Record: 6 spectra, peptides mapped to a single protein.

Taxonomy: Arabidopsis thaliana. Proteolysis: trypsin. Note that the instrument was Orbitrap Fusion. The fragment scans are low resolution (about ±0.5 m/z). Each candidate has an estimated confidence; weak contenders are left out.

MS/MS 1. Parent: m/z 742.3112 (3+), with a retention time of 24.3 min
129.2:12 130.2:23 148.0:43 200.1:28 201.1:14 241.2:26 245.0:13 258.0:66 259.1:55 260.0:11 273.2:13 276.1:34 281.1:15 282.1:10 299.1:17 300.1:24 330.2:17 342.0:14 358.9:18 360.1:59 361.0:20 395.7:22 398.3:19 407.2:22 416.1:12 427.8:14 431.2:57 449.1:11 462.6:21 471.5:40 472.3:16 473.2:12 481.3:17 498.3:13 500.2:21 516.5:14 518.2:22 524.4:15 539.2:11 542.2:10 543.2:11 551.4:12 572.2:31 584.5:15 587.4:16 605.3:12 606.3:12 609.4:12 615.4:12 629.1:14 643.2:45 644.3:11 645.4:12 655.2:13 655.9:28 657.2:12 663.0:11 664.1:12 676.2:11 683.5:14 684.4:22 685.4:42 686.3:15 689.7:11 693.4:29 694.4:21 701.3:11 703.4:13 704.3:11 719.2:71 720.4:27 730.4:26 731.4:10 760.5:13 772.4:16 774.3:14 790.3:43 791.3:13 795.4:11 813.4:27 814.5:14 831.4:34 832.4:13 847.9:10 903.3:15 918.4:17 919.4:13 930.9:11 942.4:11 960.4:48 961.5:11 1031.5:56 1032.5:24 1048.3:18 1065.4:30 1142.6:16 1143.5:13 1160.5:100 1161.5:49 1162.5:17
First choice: AGEKGEASTEAEPM[+15.9949]DASSNAQE, almost certain
Explained peaks: y(1) 148.0, b(3) 258.0, y(2) 276.1, b(9)++ 416.1, b(11)++ 516.5, b(6) 572.2, b(7) 643.2, b(7) isotope 644.3, b(8) 730.4, b(8) isotope 731.4, b(15)++ 760.5, b(9)-H2O 813.4, b(9)-H2O isotope 814.5, b(9) 831.4, b(9) isotope 832.4, b(10)-H2O 942.4, b(10) 960.4, b(10) isotope 961.5, b(11) 1031.5, b(11) isotope 1032.5, y(10) 1065.4, b(12) 1160.5, b(12) isotope 1161.5

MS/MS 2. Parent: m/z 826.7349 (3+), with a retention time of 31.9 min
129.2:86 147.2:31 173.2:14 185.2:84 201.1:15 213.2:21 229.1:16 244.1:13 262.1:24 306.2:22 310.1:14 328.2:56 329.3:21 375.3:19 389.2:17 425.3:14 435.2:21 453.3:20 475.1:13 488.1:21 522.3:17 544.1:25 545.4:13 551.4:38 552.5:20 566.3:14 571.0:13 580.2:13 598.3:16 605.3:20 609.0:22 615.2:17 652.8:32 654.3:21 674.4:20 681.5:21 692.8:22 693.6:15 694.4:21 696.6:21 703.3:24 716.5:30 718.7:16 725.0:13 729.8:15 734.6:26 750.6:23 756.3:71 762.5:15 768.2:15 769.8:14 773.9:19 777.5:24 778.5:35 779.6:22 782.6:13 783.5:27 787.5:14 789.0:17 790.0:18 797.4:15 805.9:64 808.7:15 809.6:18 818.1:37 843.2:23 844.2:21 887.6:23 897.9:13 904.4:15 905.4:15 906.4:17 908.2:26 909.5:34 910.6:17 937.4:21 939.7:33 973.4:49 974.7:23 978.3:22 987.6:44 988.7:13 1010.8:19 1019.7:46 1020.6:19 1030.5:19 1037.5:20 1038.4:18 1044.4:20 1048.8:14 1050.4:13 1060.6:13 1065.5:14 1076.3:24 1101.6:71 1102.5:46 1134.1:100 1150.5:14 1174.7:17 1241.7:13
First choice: IVDIC[+57.0215]EKGDSFIKEQTASM[+15.9949]YK, almost certain
Explained peaks: y(1)-H2O 129.2, y(1) 147.2, a(2) 185.2, b(2) 213.2, b(3) 328.2, y(9)++ 551.4, y(5)-NH3 598.3, y(5) 615.2, y(11)++ 681.5, y(6) 716.5, y(12)++ 725.0, y(19)+++ 756.3, y(13)++ 782.6, b(14)++ 818.1, y(16)++ 939.7, y(8) 973.4, y(17)++ 1019.7, b(9) 1030.5, y(18)++ or b(19)-H2O++ 1076.3, y(9) 1101.6, y(9) isotope 1102.5

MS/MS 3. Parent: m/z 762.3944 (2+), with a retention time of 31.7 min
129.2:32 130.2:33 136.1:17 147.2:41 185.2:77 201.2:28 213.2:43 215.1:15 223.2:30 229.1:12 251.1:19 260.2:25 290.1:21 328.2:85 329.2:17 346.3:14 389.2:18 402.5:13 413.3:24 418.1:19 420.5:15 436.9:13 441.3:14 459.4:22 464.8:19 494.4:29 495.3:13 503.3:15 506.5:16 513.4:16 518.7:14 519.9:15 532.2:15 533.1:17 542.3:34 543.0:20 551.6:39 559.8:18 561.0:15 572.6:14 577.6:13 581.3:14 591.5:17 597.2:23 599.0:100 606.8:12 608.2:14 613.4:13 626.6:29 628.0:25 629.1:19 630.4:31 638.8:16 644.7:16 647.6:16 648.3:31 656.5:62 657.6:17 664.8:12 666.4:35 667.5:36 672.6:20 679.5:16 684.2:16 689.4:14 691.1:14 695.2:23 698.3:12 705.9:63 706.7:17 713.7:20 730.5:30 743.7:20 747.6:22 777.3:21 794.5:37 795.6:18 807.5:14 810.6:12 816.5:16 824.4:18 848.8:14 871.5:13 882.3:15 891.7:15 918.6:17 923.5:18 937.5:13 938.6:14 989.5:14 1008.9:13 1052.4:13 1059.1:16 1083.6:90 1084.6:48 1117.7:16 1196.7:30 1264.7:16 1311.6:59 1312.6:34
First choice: IVDIC[+57.0215]EKGDSFIK, almost certain
Explained peaks: y(1)-H2O 129.2, y(1)-NH3 130.2, y(1) 147.2, a(2) 185.2, b(2) 213.2, y(2) 260.2, b(3) 328.2, a(4) 413.3, b(4) 441.3, y(4) 494.4, y(4) isotope 495.3, y(9)++ 542.3, y(10)++ 599.0, y(11)++ 656.5, y(6) 666.4, y(12)++ 705.9, b(6) 730.5, y(7) 794.5, y(7) isotope 795.6, y(8) 923.5, y(9) 1083.6, y(9) isotope 1084.6, b(10) 1117.7, y(10) 1196.7, b(11) 1264.7, y(11) 1311.6, y(11) isotope 1312.6

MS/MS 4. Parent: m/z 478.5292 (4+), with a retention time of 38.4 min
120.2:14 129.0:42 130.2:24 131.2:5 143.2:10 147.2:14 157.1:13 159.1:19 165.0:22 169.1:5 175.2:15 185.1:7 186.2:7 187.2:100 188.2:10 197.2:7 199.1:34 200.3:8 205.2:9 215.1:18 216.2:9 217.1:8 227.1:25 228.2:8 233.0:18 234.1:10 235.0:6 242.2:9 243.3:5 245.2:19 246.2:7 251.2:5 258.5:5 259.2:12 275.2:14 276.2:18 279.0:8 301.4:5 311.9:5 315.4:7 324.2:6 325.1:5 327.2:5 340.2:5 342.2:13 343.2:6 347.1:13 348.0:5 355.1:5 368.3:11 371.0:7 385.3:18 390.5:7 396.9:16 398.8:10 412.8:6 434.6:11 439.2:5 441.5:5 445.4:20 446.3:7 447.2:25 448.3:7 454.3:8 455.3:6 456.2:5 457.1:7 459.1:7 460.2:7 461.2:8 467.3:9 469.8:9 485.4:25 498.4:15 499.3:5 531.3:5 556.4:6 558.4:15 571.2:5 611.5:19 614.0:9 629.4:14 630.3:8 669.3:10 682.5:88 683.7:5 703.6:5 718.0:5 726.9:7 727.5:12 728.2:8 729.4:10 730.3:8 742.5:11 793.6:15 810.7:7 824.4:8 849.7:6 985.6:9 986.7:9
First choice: TIEDPEIKGWLALGIKK, almost certain
Explained peaks: y(1)-H2O 129.0, y(1) 147.2, Imm-W 159.1, a(2) 187.2, b(2)-H2O 197.2, b(2) 215.1, y(2) 275.2, y(4) 445.4, y(4) isotope 446.3, b(5) 556.4, y(5) 558.4, y(6)-H2O 611.5, y(11)++ 614.0, y(6) 629.4, y(7) 742.5, y(9) 985.6

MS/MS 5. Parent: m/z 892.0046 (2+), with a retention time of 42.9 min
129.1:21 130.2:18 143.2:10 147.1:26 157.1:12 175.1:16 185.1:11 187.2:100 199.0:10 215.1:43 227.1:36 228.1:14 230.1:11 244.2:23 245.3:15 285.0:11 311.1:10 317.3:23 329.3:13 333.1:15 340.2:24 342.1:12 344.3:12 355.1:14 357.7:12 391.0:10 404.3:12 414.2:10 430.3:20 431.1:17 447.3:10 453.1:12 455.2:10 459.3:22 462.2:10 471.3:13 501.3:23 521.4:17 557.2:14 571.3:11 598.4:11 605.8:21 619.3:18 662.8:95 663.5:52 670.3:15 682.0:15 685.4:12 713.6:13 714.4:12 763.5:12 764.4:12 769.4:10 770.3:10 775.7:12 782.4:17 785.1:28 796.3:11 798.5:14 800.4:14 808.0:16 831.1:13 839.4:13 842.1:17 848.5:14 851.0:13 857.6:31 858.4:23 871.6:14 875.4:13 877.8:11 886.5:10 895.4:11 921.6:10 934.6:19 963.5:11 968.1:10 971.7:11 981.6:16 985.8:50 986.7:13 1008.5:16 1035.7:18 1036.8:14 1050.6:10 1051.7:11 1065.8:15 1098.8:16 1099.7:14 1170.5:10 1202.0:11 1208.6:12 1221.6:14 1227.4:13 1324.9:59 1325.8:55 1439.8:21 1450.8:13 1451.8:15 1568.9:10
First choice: TIEDPEIKGWLALGIK, almost certain
Explained peaks: y(1) 147.1, a(2) 187.2, b(2) 215.1, y(3) 317.3, b(3) 344.3, y(4) 430.3, b(4) 459.3, y(5) 501.3, y(12)++ 662.8, b(6) 685.4, y(14)++ 785.1, b(7) 798.5, y(7) 800.4, y(8) 857.6, y(9) 985.8, y(9) isotope 986.7, y(10) 1098.8, y(12) 1324.9, y(12) isotope 1325.8, y(13) 1439.8, y(14) 1568.9

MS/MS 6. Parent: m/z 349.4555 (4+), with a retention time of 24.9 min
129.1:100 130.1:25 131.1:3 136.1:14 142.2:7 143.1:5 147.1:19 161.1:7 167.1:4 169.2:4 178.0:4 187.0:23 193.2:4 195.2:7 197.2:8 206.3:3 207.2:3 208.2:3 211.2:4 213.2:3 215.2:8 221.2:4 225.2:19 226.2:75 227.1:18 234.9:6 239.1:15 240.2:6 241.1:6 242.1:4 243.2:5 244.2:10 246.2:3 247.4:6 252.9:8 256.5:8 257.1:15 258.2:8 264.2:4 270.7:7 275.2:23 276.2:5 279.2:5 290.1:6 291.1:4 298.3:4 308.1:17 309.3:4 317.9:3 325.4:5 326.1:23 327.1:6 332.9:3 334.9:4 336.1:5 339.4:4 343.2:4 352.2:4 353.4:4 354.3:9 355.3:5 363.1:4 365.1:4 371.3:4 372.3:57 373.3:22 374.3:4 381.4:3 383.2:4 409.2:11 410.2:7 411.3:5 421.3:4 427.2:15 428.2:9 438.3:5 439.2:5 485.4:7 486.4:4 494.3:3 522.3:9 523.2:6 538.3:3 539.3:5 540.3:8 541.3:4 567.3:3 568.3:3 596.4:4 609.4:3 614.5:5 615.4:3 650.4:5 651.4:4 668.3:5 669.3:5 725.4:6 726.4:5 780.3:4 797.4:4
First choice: ITSHTLQELPKK, almost certain
Explained peaks: y(1)-H2O 129.1, y(1) 147.1, a(2) or y(3)++ 187.0, b(2)-H2O 197.2, b(2) 215.2, y(2)-H2O 257.1, y(2) 275.2, y(3)-H2O 354.3, y(3) 372.3, b(4) 439.2, y(4) 485.4, b(5)-H2O 522.3, b(5) 540.3, y(5) 614.5

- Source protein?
  ERBB-3 BINDING PROTEIN 1 (EBP1, Q96327).

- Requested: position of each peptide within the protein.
  IVDICEKGDSFIK (47-59), IVDICEKGDSFIKEQTASMYK (47-67), ITSHTLQELPKK (330-341), TIEDPEIKGWLALGIK (342-357), TIEDPEIKGWLALGIKK (342-358), AGEKGEASTEAEPMDASSNAQE (371-392).

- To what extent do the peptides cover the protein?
  72 out of 392 residues (18%).